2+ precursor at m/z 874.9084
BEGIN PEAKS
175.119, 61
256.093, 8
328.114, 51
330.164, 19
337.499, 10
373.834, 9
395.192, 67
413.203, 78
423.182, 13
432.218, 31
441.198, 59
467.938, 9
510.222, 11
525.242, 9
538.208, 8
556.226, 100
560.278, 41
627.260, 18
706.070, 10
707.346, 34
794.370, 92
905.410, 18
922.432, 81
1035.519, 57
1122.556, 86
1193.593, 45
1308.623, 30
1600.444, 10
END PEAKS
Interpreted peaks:
175.119: y1
328.114: b3
330.164: int(DTL)
413.203: a4
423.182: b4-H2O
432.218: y3
441.198: b4
538.208: b5-H2O
556.226: b5
560.278: y4
627.260: b6
707.346: y5
794.370: y6
905.410: y7-NH3
922.432: y7
1035.519: y8
1122.556: y9
1193.593: y10
1308.623: y11
Best hit: [-17.0265]-QDTLDASLQSFQQER 0.99
Modified residues: cyclisation to pyroglutamate on the N-terminus | Formula: C73H113N21O29 | Precursor mass error: +0.5 ppm | Explained intensity: 87% | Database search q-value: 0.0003 | Protein match: Spectrin alpha chain, erythrocytic 1 (SPTA1, P02549) | Protein positions: 1970-1984 | Neutral mass: 1747.802 Da | Order not fixed by the main ion series: Q1-T3, Q13-E14

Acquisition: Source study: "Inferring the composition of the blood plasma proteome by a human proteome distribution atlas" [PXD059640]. Species: Homo sapiens. The study builds a proteome atlas of 18 human organs and 8 abundant blood cell types to infer which organs and cells contribute proteins to blood plasma, and applies organ-enriched protein panels to plasma from patient cohorts such as sepsis, pancreatitis and myocardial injury. These runs are gel-slice fractions of an erythrocyte lysate from a healthy donor. The proteins had been digested by trypsin. How were the spectra acquired? On Q Exactive, using HCD.